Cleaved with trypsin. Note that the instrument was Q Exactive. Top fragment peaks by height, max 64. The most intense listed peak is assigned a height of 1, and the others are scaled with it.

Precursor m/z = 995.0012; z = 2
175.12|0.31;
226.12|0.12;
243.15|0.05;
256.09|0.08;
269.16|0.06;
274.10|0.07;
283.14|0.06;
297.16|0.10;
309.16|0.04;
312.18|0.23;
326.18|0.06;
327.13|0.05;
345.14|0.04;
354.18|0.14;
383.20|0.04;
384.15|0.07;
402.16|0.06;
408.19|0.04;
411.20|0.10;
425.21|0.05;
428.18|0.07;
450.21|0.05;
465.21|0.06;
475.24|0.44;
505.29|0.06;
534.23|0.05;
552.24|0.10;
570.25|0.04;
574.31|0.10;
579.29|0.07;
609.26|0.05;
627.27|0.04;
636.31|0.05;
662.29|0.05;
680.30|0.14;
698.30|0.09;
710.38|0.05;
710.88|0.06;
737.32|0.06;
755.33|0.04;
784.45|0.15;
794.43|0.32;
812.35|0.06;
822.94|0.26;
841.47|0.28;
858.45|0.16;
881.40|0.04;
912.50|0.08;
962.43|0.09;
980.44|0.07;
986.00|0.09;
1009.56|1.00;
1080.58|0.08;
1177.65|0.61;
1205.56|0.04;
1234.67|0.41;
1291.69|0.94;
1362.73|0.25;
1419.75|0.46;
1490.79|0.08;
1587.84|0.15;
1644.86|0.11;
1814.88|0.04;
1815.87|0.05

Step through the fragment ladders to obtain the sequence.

The precursor has m/z 995.0012 and charge 2+, which gives a neutral mass of 1987.988 Da.

y ions in order from the C-terminus, measured from water plus a proton (19.018):
y1 175.12: +156.10 = R
y2 312.18: +137.06 = H
y3 475.24: +163.06 = Y
y4 574.31: +99.07 = V
y6 784.45: +210.14 = a gap that fits L/I + P (order open)
y7 841.47: +57.02 = G
y8 912.50: +71.03 = A
y9 1009.56: +97.06 = P
y11 1177.65: +168.09 = a gap that fits A + P (order open)
y12 1234.67: +57.02 = G
y13 1291.69: +57.02 = G
y14 1362.73: +71.04 = A
y15 1419.75: +57.02 = G
y16 1490.79: +71.04 = A
y17 1587.84: +97.05 = P
y18 1644.86: +57.02 = G
From the last y ion to the whole peptide (MH+): 344.14 = a gap, not read here

From a start of one proton (1.007), the b ions read from the N-terminal end:
b? 274.10: +273.09 = a gap that fits S + W (order open)
b? 345.14: +71.04 = A
b? 402.16: +57.02 = G
b? 570.25: +168.09 = a gap that fits A + P (order open)
b? 627.27: +57.02 = G
b? 698.30: +71.03 = A
b? 755.33: +57.03 = G
b? 812.35: +57.02 = G
b? 980.44: +168.09 = a gap that fits A + P (order open)
b? 1205.56: +225.12 = a gap that fits P + Q (order open)
b? 1814.88: +609.32 = a gap, not read here
Gap from the last b ion to MH+ - H2O: 156.10 = R

What the steps support is <gap 273.09>AGPAGAGG<gap 168.09>PAG<gap 210.14>VYHR; they leave the rest open.

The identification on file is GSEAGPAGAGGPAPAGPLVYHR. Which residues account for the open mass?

The gap of 273.09 is GSE, calculated 273.096.
The gap of 168.09 is PA, calculated 168.090.
The gap of 210.14 is PL, calculated 210.137.
Whole peptide: calculated 1987.986 Da, measured 1987.988.

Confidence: very high, 99%
Fragment ions: [(175.12, "y1"), (226.12, "int AGP"), (256.09, "b3-H2O"), (274.10, "b3"), (283.14, "int GPAG"), (297.16, "int AGPA"), (312.18, "y2"), (327.13, "b4-H2O"), (345.14, "b4"), (354.18, "int PAGAG"), (384.15, "b5-H2O"), (402.16, "b5"), (411.20, "int PAGAGG"), (475.24, "y3"), (552.24, "b7-H2O"), (570.25, "b7"), (574.31, "y4"), (609.26, "b8-H2O"), (627.27, "b8"), (680.30, "b9-H2O"), (698.30, "b9"), (710.38, "y15^2"), (710.88, "y15^2 M+1"), (737.32, "b10-H2O"), (755.33, "b10"), (784.45, "y6"), (812.35, "b11"), (822.94, "y18^2"), (841.47, "y7"), (858.45, "y19^2"), (912.50, "y8"), (962.43, "b13-H2O"), (980.44, "b13"), (986.00, "precursor-H2O^2"), (1009.56, "y9"), (1177.65, "y11"), (1205.56, "b16"), (1234.67, "y12"), (1291.69, "y13"), (1362.73, "y14"), (1419.75, "y15"), (1490.79, "y16"), (1587.84, "y17"), (1644.86, "y18"), (1814.88, "b21"), (1815.87, "b21 M+1")]